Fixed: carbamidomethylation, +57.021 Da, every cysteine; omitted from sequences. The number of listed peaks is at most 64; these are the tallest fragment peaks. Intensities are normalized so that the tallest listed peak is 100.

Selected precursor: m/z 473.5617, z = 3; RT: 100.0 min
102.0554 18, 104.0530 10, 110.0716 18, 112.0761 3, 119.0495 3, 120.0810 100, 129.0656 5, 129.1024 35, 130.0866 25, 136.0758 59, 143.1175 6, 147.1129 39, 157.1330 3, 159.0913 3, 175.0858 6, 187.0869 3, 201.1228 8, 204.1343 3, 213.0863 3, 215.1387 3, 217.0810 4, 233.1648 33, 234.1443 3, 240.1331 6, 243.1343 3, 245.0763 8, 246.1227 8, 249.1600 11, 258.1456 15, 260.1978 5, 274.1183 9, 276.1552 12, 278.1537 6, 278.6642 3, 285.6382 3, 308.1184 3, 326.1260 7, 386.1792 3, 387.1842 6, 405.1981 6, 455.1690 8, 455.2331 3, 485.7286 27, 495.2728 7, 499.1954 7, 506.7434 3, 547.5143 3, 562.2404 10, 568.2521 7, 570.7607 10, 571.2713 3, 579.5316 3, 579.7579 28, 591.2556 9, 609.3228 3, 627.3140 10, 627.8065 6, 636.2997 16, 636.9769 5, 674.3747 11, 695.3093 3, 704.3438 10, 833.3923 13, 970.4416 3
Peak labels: {"147.1129": "y1 +K", "276.1552": "y2 +E", "405.1981": "y3 +E", "591.2556": "y5 +AD", "704.3438": "y6 +I", "833.3923": "y7 +E", "970.4416": "y8 +H", "485.7286": "y8++", "579.7579": "y10++ +GM", "636.2997": "y11++ +L", "129.1024": "y1-H2O", "130.0866": "y1-NH3", "258.1456": "y2-H2O", "387.1842": "y3-H2O", "233.1648": "a2", "215.1387": "internal EI-CO", "217.0810": "internal DE-CO", "243.1343": "internal EI", "245.0763": "internal DE", "326.1260": "internal GMH", "455.1690": "internal GMHE", "102.0554": "imm E", "104.0530": "imm M", "110.0716": "imm H", "120.0810": "imm F"}
Peptide matches:
1. FLGMHEIADEEK [high]
PTMs: none
Calculated monoisotopic mass: 1417.6548 Da
Error: +6.0 ppm
Species: Homo sapiens
Measured neutral mass: 1417.663 Da

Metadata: The sample under study is from Homo sapiens. Conditions of this sample: material: colorectal tissue, microdissected cells (FFPE); clinical group: adenoma. These are HCD spectra.